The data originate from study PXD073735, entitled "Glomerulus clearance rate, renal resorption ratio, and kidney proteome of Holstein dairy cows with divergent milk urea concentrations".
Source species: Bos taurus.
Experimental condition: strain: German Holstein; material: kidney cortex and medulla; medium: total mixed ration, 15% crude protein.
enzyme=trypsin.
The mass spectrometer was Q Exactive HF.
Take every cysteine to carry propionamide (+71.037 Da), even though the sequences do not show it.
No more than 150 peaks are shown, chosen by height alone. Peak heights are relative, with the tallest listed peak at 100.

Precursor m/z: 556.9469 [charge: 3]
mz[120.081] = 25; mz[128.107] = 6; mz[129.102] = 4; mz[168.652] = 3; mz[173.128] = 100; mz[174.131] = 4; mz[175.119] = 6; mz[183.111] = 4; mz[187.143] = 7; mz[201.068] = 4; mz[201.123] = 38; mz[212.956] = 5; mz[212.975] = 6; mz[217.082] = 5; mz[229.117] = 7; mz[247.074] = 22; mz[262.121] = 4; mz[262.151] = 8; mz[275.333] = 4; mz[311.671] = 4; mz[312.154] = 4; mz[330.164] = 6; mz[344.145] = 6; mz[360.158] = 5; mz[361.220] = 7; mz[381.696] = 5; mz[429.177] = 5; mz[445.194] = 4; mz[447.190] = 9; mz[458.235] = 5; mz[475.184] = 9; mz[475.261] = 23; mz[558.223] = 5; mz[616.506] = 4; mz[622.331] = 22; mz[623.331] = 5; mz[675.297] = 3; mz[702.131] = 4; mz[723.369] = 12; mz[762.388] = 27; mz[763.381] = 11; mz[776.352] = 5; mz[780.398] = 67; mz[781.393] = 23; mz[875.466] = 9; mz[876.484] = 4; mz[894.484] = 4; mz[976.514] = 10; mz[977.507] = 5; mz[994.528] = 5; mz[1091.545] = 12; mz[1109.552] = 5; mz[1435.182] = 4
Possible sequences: {"TVMDIDTLGTFNVSR": "firm"}
Molecular formula: C71H117N19O25S
Precursor error: -0.0 ppm
Share of listed intensity explained: 85%
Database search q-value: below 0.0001
Measured neutral mass: 1667.819 Da
Labelled peaks: imm(F) at 120.081, a2 at 173.128, a2 isotope at 174.131, y1 at 175.119, b2-H2O at 183.111, b2 at 201.123, internal-DT at 217.082, internal-DI at 229.117, internal-MD at 247.074, internal-FN at 262.121, y2 at 262.151, y5(2+) at 311.671, internal-IDT-H2O at 312.154, internal-IDT at 330.164, internal-DID at 344.145, internal-MDI at 360.158, y3 at 361.220, y7-H2O(2+) at 381.696, b4-H2O at 429.177, internal-DIDT at 445.194, b4 at 447.190, y4-NH3 at 458.235, internal-MDID at 475.184, y4 at 475.261, y5 at 622.331, y5 isotope at 623.331, b6 at 675.297, y6 at 723.369, y7-H2O at 762.388, y7-NH3 at 763.381, b7 at 776.352, y7 at 780.398, y8-H2O at 875.466, y9-H2O at 976.514, y9 at 994.528, y10-H2O at 1091.545, y10 at 1109.552